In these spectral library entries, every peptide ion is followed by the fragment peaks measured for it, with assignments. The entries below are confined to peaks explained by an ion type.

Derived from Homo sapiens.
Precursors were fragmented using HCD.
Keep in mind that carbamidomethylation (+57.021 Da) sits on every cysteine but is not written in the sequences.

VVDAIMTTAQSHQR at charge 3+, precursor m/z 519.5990
(110.072 8.8%) "imm. H"
(171.149 100.0%) "a2"
(175.119 16.2%) "y1"
(187.072 16.1%) "int. DA"
(199.144 29.0%) "b2"
(286.139 15.0%) "int. VDA"
(300.155 35.7%) "int. DAI"
(303.177 11.7%) "y2"
(314.171 14.7%) "b3"
(414.210 10.0%) "y7(2+)"
(464.733 15.0%) "y8(2+)"
(527.268 21.3%) "y4"
(530.253 31.7%) "y9(2+)"
(586.794 9.7%) "y10(2+)"
(655.326 26.0%) "y5"
(679.827 14.5%) "y12(2+)"
(726.362 45.6%) "y6"
(827.411 44.7%) "y7"
(928.459 68.4%) "y8"
(1059.499 61.2%) "y9"
Posterior probability: 99%

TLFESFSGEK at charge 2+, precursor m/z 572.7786
(120.081 15.3%) "imm. F"
(129.103 2.3%) "y1-H2O"
(147.113 2.6%) "y1"
(187.145 100.0%) "a2"
(197.129 4.6%) "b2-H2O"
(215.140 32.1%) "b2"
(233.165 6.2%) "int. LF-CO"
(249.124 7.2%) "int. FE-CO"
(261.160 3.3%) "int. LF"
(277.119 7.6%) "int. FE"
(333.177 5.4%) "y3"
(362.209 3.5%) "b3"
(364.151 2.1%) "int. FES"
(420.210 10.1%) "y4"
(456.710 1.4%) "y8-H2O(2+)"
(465.714 2.6%) "y8(2+)"
(567.278 6.2%) "y5"
(654.311 28.7%) "y6"
(765.343 4.6%) "y7-H2O"
(783.353 24.4%) "y7"
(912.411 3.1%) "y8-H2O"
(930.421 80.7%) "y8"
(1043.506 2.1%) "y9"
Posterior probability: 99%